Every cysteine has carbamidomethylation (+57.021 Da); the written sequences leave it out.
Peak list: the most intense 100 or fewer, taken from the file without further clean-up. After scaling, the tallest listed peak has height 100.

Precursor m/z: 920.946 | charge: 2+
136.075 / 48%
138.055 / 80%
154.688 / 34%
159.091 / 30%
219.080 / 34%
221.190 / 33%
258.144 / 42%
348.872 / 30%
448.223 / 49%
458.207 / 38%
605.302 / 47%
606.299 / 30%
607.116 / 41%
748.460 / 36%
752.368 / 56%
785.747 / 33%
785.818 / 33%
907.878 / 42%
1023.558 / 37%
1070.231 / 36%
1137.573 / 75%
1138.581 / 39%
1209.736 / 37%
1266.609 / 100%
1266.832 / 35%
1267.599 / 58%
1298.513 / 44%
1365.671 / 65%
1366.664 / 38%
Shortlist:
1. AM(+15.99)SGLVEGTAGVFANSWK	good, 90%
PTMs: oxidation on M2; Chemical formula: C81H125N21O26S; Observed mass: 1839.877 Da; Order not shown by the fragments: A1-M2, S3-L5, G8-V12, A14-K18
Fragment assignments: 159.09 -> Imm-W; 219.08 -> b2; 258.14 -> int. SGL; 458.21 -> b5-H2O; 605.30 -> y5; 752.37 -> y6; 1137.57 -> y11; 1138.58 -> y11 iso1; 1266.61 -> y12; 1365.67 -> y13; 1366.66 -> y13 iso1

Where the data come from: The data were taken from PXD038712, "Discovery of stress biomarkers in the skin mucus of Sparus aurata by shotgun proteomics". The sample analysed here came from Sparus aurata. Proteolytic enzyme: trypsin. Analysis was carried out on Q Exactive.